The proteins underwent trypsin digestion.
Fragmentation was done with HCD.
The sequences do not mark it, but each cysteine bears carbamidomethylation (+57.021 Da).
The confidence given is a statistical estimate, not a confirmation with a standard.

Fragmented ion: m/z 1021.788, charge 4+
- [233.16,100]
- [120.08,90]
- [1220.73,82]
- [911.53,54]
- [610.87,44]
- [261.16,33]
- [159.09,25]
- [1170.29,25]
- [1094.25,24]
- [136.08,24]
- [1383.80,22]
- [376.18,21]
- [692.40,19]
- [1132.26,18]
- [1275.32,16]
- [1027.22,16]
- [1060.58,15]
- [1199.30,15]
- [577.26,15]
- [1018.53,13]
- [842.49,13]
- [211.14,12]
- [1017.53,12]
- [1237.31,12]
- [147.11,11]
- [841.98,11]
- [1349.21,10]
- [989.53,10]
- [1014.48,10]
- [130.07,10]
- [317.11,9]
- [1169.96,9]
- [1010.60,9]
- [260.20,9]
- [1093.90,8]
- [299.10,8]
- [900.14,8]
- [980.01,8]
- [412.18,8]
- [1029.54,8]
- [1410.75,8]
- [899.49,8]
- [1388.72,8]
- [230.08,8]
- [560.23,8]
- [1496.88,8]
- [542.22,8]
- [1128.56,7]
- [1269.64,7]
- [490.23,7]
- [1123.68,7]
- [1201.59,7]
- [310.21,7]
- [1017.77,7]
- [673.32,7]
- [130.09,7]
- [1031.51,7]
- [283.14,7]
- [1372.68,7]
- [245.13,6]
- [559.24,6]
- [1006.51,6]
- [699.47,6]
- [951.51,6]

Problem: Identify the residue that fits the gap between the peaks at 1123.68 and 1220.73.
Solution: Taking the difference yields 97.05, in agreement with proline (P), residue mass 97.05.

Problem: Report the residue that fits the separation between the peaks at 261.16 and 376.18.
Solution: Here the gap is 115.02, a match for aspartate (D) with its residue mass of 115.03.

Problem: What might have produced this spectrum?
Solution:
1. FLDNSLDTVLNRPPGFLQVCDWLYPLVPDRSPVLK (99%)

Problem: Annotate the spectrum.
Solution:
120.08,imm. F
130.09,y(1)-NH3
136.08,imm. Y
147.11,y(1)
159.09,imm. W
211.14,internal PL
230.08,internal DN
233.16,a(2)
260.20,y(2)
261.16,b(2)
299.10,internal DNS-H2O
310.21,internal PLV
317.11,internal DNS
376.18,b(3)
490.23,b(4)
559.24,b(5)-H2O
560.23,b(5)-NH3
577.26,b(5)
610.87,y(11)++
673.32,b(6)-NH3
692.40,y(12)++
841.98,y(14)++
842.49,y(14)++ iso1
899.49,y(15)++
911.53,y(8)
951.51,y(24)+++
989.53,y(25)+++
1010.60,y(9)
1017.53,precursor-NH3++++
1017.77,precursor-NH3++++ iso1
1027.22,y(26)+++
1123.68,y(10)
1132.26,y(29)+++
1169.96,y(30)+++
1170.29,y(30)+++ iso1
1201.59,b(21)++
1220.73,y(11)
1275.32,y(33)+++
1383.80,y(12)
1388.72,b(12)
1496.88,y(13)

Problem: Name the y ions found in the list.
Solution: y1, y2, y8, y9, y10, y11, y12, y13, y14, y15, y24, y25, y26, y29, y30 and y33.

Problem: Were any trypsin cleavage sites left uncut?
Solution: Missed cleavage count: 1; located after R30.

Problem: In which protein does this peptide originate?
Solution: Spartin (SPART, Q8N0X7), residues 253 to 287.